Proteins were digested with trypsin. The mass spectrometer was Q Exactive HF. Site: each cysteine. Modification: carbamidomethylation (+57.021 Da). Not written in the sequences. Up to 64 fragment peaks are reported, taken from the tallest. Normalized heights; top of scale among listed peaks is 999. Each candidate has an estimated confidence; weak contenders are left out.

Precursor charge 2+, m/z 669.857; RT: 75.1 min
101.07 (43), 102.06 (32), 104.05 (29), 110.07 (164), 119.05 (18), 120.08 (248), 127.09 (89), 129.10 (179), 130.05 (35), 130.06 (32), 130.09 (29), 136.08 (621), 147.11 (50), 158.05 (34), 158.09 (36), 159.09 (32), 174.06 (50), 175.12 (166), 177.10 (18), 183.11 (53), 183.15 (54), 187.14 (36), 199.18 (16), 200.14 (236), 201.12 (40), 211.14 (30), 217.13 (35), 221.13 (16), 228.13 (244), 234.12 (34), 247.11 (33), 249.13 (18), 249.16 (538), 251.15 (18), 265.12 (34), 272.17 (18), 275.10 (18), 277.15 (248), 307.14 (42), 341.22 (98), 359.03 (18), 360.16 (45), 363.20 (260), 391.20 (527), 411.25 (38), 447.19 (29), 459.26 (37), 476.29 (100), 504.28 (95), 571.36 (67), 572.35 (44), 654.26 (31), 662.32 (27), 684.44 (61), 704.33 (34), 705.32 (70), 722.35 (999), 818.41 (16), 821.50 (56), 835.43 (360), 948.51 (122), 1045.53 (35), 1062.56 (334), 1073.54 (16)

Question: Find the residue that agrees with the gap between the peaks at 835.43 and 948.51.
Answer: Difference 113.08, in line with leucine or isoleucine (L/I) (residue mass 113.08).

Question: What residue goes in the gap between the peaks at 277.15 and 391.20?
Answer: That is a gap of 114.05, so it matches asparagine (N) (residue mass 114.04).

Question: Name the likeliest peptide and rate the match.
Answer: YINIIPFDSTR
Confidence: very strong

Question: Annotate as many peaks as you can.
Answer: 175.12 y1; 363.20 y3; 722.35 y6; 835.43 y7; 948.51 y8; 1062.56 y9; 277.15 b2; 391.20 b3; 504.28 b4; 158.09 y1-NH3; 704.33 y6-H2O; 705.32 y6-NH3; 818.41 y7-NH3; 1045.53 b9-H2O; 249.16 a2; 476.29 a4; 183.15 int IP-CO; 200.14 int IN-CO; 211.14 int IP; 228.13 int IN; 341.22 int INI; 360.16 int PFD; 447.19 int PFDS; 120.08 F immonium; 136.08 Y immonium

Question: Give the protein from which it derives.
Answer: protein-tyrosine-phosphatase (DPMN_013076, A0A9D4N782), residues 535 to 545.

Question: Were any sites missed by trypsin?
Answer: None.

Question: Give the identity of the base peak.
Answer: The ion y6 gives the peak at m/z 722.35; it corresponds to the last 6 residues (PFDSTR), charge 1+.